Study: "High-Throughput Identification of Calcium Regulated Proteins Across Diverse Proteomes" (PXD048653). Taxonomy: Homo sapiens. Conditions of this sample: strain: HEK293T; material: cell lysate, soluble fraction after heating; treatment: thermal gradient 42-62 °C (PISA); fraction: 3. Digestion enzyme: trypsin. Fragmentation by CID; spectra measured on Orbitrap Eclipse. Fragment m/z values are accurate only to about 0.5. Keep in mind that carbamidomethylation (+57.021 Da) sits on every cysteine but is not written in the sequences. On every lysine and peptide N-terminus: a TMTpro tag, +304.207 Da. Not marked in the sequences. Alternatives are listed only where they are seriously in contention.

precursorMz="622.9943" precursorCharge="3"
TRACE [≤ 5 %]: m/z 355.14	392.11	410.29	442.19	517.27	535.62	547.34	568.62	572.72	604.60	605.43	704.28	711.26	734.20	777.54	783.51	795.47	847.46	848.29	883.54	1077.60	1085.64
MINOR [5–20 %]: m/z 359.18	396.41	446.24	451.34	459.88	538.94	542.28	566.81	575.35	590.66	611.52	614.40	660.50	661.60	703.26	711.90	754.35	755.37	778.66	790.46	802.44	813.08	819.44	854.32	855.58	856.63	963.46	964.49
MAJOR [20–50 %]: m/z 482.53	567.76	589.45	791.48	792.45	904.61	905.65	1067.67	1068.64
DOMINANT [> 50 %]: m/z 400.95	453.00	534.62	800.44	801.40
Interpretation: LQGGMLYPQESPSR [near certain, 99%]
PTMs: only the fixed ones
Chemical formula: C75[13C]7H132N20[15N]2O25S
Calculated mass: 1865.9630 Da
Matched intensity: 55%
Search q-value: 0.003
From protein: Beta-glucuronidase (GUSB, P08236)
Observed mass: 1865.961 Da
Specificity: one end was not made by the enzyme
Ions assigned:
* 800.44 = y7
* 453.00 = b6(2+)
* 534.62 = b7(2+)
* 400.95 = y7(2+)
* 904.61 = b6
* 791.48 = b5
* 482.53 = y8(2+)
* 1067.67 = b7
* 396.41 = b5(2+)
* 963.46 = y8
* 660.50 = b4
* 446.24 = y4
* 538.94 = y9(2+)
* 359.18 = y3
* 575.35 = y5